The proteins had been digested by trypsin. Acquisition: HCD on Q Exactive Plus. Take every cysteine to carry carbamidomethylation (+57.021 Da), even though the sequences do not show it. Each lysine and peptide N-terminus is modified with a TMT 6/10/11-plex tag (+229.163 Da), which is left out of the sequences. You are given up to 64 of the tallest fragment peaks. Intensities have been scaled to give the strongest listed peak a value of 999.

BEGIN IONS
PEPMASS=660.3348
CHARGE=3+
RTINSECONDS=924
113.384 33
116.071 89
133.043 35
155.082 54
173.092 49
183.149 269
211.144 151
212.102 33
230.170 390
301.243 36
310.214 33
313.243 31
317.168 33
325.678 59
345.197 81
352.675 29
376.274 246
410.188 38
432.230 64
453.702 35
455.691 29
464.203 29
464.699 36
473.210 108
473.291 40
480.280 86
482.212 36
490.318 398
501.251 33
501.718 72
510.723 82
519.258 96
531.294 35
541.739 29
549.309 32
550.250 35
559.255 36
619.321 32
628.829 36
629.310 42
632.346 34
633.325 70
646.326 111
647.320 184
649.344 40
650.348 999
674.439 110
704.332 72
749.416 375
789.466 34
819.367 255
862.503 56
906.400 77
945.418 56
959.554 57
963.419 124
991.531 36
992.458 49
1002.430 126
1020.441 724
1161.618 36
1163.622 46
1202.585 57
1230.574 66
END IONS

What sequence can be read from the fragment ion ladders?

The precursor at m/z 660.3348, charge 3+, has a neutral mass of 1977.983 Da.

y series, read from the C-terminus, beginning at water plus a proton (19.018):
y1 376.274: +357.256 = K(+229.16)
y2 490.318: +114.044 = N
y3 650.348: +160.030 = C(+57.02)
y4 749.416: +99.068 = V
y5 862.503: +113.087 = L/I
y6 959.554: +97.051 = P
The last y ion falls 1019.44 short of MH+, which corresponds to a gap of unknown composition

Reading the b ions from the N-terminus, with a proton (1.007) as the start:
b1 345.197: +344.190 = D with the terminal +229.16
b2 432.230: +87.033 = S
b3 519.258: +87.028 = S
b4 647.320: +128.062 = Q
b5 704.332: +57.012 = G
b6 819.367: +115.035 = D
b7 906.400: +87.033 = S
b8 963.419: +57.019 = G
b9 1020.441: +57.022 = G
b11 1230.574: +210.133 = a gap (could be L/I + P, in either order)

For the matched peptide, DSSQGDSGGPLVCNK, the calculated mass is 1977.983 Da. The ladders do not distinguish L from I.

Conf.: high, 99%
Marked peaks:
- 133.043: Imm-C(cam)
- 155.082: internal GP
- 183.149: internal PL-CO
- 211.144: internal PL
- 212.102: internal GGP
- 230.170: cleaved tag
- 310.214: internal PLV
- 317.168: y3-NH3++
- 325.678: y3++
- 345.197: b1
- 376.274: y1
- 432.230: b2
- 473.291: y2-NH3
- 480.280: y6++
- 490.318: y2
- 501.251: b3-H2O
- 519.258: b3
- 619.321: a4
- 629.310: b4-H2O
- 633.325: y3-NH3
- 647.320: b4
- 650.348: y3
- 704.332: b5
- 749.416: y4
- 819.367: b6
- 862.503: y5
- 906.400: b7
- 945.418: b8-H2O
- 959.554: y6
- 963.419: b8
- 1002.430: b9-H2O
- 1020.441: b9
- 1202.585: a11
- 1230.574: b11